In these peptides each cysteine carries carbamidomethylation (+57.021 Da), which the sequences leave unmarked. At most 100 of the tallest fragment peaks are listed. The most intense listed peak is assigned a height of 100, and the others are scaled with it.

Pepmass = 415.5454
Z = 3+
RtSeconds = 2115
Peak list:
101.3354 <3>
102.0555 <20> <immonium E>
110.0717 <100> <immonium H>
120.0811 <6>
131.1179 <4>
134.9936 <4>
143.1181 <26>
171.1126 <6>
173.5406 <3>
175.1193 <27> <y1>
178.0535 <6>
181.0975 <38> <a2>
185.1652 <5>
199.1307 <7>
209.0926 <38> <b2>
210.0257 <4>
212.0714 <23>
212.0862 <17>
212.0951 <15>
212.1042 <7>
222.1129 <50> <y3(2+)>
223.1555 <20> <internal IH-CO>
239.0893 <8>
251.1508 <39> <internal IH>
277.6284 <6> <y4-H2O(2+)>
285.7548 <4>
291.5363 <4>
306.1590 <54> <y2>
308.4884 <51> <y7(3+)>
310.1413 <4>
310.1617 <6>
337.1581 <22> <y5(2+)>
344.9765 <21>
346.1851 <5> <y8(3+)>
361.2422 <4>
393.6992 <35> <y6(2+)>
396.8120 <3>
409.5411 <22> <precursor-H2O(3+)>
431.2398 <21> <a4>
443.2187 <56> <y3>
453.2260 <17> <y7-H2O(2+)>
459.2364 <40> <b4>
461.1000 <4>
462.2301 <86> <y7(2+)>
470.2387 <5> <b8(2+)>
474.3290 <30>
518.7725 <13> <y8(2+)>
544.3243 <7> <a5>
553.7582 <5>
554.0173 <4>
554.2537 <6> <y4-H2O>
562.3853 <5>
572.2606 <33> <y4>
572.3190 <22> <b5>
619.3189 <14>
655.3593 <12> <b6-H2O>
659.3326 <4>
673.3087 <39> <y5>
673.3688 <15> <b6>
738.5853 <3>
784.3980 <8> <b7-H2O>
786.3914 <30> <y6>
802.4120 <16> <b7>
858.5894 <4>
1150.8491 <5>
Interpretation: [Gln->pyro-Glu]-QPIHLTEHMR
Estimated confidence: secure
Chemical formula: C54H85N17O15S
Monoisotopic mass: 1243.6132 Da
Cleavages seen: 8 of 9
From protein: Zinc finger protein 69 homolog (ZFP69, Q49AA0)
Position in protein: 282-291
Measured neutral mass: 1243.614 Da
Order taken from the database: Q1-P2

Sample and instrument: The sample was prepared from Homo sapiens. Conditions of this sample: strain: U2OS; material: cells; method: Q Exactive HF; fraction: F4. Protein cleavage by trypsin. Fragmentation was carried out by HCD.